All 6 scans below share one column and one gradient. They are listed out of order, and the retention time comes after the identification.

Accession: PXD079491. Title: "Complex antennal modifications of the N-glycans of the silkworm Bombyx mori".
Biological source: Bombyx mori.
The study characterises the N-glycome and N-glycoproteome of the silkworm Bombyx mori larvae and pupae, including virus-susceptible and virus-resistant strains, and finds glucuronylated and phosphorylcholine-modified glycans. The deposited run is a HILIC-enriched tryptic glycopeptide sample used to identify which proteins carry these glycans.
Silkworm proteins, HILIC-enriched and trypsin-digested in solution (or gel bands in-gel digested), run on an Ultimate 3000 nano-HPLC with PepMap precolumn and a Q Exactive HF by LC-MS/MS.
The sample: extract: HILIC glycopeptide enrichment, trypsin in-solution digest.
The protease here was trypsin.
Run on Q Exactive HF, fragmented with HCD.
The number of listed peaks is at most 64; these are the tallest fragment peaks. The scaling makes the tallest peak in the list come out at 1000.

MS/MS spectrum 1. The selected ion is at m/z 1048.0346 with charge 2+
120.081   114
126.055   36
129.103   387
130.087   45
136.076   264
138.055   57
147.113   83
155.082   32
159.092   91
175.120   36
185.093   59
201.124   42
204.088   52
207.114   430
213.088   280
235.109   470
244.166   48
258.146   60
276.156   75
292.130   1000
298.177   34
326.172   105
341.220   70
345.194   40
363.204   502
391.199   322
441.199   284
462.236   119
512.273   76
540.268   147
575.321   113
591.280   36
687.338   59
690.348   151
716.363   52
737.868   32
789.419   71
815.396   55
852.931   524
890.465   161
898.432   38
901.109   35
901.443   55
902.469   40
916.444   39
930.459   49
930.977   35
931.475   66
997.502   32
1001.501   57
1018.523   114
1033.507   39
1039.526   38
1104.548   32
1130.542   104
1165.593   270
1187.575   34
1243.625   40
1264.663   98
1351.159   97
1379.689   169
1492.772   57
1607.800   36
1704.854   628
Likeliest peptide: AYGVPDIDVFQTVDLWEK
Certainty: almost certain
Peak identities: 120.081: imm(F); 129.103: y1-H2O; 130.087: y1-NH3; 136.076: imm(Y); 147.113: y1; 159.092: imm(W); 185.093: internal PD-CO; 201.124: internal TV; 207.114: a2; 213.088: internal PD; 235.109: b2; 258.146: y2-H2O; 276.156: y2; 292.130: b3; 326.172: internal PDI; 363.204: a4; 391.199: b4; 441.199: internal PDID; 462.236: y3; 540.268: internal PDIDV; 575.321: y4; 687.338: internal PDIDVF; 690.348: y5; 716.363: b7; 789.419: y6; 852.931: y14 2+; 890.465: y7; 902.469: y15 2+; 930.459: b9; 930.977: y16 2+; 931.475: y16 2+ isotope; 1001.501: y8-NH3; 1018.523: y8; 1165.593: y9; 1187.575: b11-H2O; 1264.663: y10; 1379.689: y11; 1492.772: y12; 1607.800: y13; 1704.854: y14
Recorded at 209.6 min

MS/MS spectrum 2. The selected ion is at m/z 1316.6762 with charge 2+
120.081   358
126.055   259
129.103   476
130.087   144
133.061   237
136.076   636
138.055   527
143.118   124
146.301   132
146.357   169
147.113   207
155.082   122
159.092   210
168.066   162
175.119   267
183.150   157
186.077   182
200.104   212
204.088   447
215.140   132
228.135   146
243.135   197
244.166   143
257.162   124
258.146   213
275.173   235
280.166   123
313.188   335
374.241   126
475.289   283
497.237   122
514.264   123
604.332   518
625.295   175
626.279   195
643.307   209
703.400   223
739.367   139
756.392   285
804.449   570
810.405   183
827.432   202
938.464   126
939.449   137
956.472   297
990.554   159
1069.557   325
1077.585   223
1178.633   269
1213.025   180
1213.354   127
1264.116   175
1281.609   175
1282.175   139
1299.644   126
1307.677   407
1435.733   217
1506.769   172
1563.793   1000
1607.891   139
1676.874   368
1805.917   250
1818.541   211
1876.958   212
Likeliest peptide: IEATGGNLAEIGAQETSSVTVETVQK
Certainty: almost certain
Peak identities: 129.103: y1-H2O; 130.087: y1-NH3; 147.113: y1; 200.104: internal AQ; 215.140: a2; 228.135: internal NL; 243.135: b2; 257.162: y2-H2O; 258.146: y2-NH3; 275.173: y2; 374.241: y3; 475.289: y4; 604.332: y5; 625.295: b7-H2O; 626.279: b7-NH3; 643.307: b7; 703.400: y6; 739.367: b8-NH3; 756.392: b8; 804.449: y7; 810.405: b9-NH3; 827.432: b9; 938.464: b10-H2O; 939.449: b10-NH3; 956.472: b10; 990.554: y9; 1069.557: b11; 1077.585: y10; 1178.633: y11; 1307.677: y12; 1435.733: y13; 1506.769: y14; 1563.793: y15; 1676.874: y16; 1805.917: y17; 1876.958: y18
Recorded at 216.5 min

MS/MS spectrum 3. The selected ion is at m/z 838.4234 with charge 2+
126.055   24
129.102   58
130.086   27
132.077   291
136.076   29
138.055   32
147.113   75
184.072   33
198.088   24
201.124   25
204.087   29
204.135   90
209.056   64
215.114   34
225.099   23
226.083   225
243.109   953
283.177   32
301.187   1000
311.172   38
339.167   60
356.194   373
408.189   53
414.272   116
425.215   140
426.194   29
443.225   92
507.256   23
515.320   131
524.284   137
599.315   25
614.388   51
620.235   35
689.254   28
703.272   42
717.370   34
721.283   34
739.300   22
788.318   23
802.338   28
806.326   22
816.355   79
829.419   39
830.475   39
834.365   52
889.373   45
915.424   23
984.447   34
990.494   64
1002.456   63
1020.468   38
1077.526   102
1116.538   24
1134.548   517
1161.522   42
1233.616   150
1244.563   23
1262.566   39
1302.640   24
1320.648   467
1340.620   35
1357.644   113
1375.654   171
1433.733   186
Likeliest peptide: NQISVGSC[+57.0215]SEVTLPGK
Certainty: almost certain
Peak identities: 129.102: y1-H2O; 130.086: y1-NH3; 147.113: y1; 201.124: internal IS; 204.135: y2; 215.114: a2; 225.099: b2-H2O; 226.083: b2-NH3; 243.109: b2; 283.177: y3-H2O; 301.187: y3; 339.167: b3-NH3; 356.194: b3; 414.272: y4; 425.215: b4-H2O; 443.225: b4; 515.320: y5; 524.284: b5-H2O; 599.315: b6; 614.388: y6; 717.370: y14 2+; 829.419: precursor-H2O 2+; 990.494: y9; 1077.526: y10; 1116.538: y11-H2O; 1134.548: y11; 1161.522: b11; 1233.616: y12; 1244.563: b12-H2O; 1262.566: b12; 1302.640: y13-H2O; 1320.648: y13; 1357.644: b13-H2O; 1375.654: b13; 1433.733: y14
Recorded at 94.9 min

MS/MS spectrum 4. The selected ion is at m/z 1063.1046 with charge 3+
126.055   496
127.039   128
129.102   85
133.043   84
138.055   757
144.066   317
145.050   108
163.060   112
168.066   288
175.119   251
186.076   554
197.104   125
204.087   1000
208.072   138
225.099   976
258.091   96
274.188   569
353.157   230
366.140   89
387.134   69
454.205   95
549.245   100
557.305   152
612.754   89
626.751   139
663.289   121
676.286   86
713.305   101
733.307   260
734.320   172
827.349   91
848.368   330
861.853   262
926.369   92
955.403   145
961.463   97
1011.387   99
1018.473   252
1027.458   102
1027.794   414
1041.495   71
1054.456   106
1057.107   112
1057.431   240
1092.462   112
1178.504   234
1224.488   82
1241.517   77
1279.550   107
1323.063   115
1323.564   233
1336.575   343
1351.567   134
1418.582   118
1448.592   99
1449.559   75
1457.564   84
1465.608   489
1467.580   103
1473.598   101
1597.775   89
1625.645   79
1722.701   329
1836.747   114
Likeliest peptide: SHQTC[+57.0215]VNQHC[+57.0215]VNPC[+57.0215]EGTC[+57.0215]GINANC[+57.0215]DVR
Certainty: almost certain
Peak identities: 133.043: imm(C(cam)); 175.119: y1; 197.104: a2; 225.099: b2; 258.091: internal PC[+57.0215]; 274.188: y2; 353.157: b3; 387.134: internal PC[+57.0215]E; 454.205: b4; 549.245: y4; 626.751: b10 2+; 663.289: y5; 676.286: b11 2+; 713.305: b6; 733.307: b12 2+; 734.320: y6; 827.349: b7; 848.368: y7; 861.853: b14 2+; 926.369: b15 2+; 955.403: b8; 1018.473: y9; 1057.107: precursor-H2O 3+; 1057.431: precursor-NH3 3+; 1092.462: b9; 1178.504: y10; 1279.550: y11; 1323.564: a11; 1336.575: y12; 1351.567: b11; 1448.592: b12-NH3; 1457.564: b25 2+; 1465.608: b12; 1473.598: y25-NH3 2+; 1625.645: y14; 1722.701: b14; 1836.747: y16
Recorded at 64.0 min

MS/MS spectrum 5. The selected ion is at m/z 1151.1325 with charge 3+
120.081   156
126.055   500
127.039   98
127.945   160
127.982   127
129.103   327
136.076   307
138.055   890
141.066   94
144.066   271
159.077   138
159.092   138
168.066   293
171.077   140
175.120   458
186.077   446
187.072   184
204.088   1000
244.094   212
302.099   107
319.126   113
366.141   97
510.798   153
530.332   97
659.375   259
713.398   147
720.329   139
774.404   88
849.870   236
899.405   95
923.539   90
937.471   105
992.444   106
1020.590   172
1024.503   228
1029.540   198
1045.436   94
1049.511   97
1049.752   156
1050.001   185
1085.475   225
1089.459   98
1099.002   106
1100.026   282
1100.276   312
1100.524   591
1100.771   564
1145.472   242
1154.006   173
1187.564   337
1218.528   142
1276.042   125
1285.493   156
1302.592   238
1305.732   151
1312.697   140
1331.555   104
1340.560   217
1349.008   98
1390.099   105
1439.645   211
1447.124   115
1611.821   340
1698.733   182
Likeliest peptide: GEDQENVEDEHGEWVGSDHDYSYDELLER
Certainty: highly likely
Peak identities: 136.076: imm(Y); 159.077: a2; 159.092: imm(W); 175.120: y1; 187.072: b2; 302.099: b3; 530.332: y4; 659.375: y5; 720.329: y11 2+; 774.404: y6; 849.870: y14 2+; 899.405: y15 2+; 937.471: y7; 992.444: y16 2+; 1024.503: y8; 1085.475: y18 2+; 1145.472: precursor-NH3 3+; 1154.006: y19 2+; 1187.564: y9; 1218.528: y20 2+; 1276.042: y21 2+; 1302.592: y10; 1331.555: y22-H2O 2+; 1340.560: y22 2+; 1390.099: y23 2+; 1439.645: y11; 1447.124: y24 2+; 1698.733: y14
Recorded at 126.3 min

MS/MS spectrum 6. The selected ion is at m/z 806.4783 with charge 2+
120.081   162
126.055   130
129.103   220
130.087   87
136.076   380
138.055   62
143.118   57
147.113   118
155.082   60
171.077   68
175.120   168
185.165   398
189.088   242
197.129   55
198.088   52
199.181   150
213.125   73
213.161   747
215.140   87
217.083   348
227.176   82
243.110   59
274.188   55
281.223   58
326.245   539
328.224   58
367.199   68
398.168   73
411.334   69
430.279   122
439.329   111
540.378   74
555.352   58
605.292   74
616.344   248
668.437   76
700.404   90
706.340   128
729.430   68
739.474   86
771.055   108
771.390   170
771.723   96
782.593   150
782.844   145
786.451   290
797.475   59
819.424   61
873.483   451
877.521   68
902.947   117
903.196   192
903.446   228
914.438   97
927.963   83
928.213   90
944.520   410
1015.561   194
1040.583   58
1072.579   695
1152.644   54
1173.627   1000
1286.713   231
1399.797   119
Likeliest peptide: IVLITGAASGIGEGVVR
Certainty: almost certain
Peak identities: 175.120: y1; 185.165: a2; 197.129: internal IT-H2O; 199.181: internal LI-CO; 213.161: b2; 215.140: internal IT; 227.176: internal LI; 274.188: y2; 326.245: b3; 328.224: internal LIT; 411.334: a4; 430.279: y4; 439.329: b4; 540.378: b5; 616.344: y6; 668.437: b7; 700.404: y15 2+; 729.430: y7; 739.474: b8; 786.451: y8; 797.475: precursor-H2O 2+; 873.483: y9; 944.520: y10; 1015.561: y11; 1072.579: y12; 1173.627: y13; 1286.713: y14; 1399.797: y15
Recorded at 137.4 min